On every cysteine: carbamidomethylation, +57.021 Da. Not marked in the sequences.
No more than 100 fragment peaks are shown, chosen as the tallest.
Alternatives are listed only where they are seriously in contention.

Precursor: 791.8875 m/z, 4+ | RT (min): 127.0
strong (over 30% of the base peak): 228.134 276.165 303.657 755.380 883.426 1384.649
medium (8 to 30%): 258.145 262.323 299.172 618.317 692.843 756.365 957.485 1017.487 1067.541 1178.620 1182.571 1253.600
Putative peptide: VQADYTGMLGTVM(ox)NALVMADALQHAGVDTR (0.45); else VQADYTGM(ox)LGTVMNALVMADALQHAGVDTR (0.40)
Protein match: Uridylate kinase (pyrH, Q8DSY1)
Location: 71-100
Taxon: Streptococcus mutans
Measured neutral mass: 3163.521 Da
Peak labels, assuming the first:
228.134 → b(2)
258.145 → int(GTV)
276.165 → y(2)
299.172 → b(3)
618.317 → y(6)
692.843 → y(13)++
755.380 → y(7)
883.426 → y(8)
1067.541 → y(10)
1182.571 → y(11)
1253.600 → y(12)
1384.649 → y(13)

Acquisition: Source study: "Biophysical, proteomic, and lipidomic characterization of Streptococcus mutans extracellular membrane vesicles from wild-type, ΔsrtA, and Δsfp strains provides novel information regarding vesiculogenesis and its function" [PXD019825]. The analysed material came from Streptococcus mutans serotype C. Sample conditions: material: cytoplasmic membrane; medium: Terleckyj defined medium; genotype: wild type. Enzyme: trypsin. Measured on Q Exactive HF.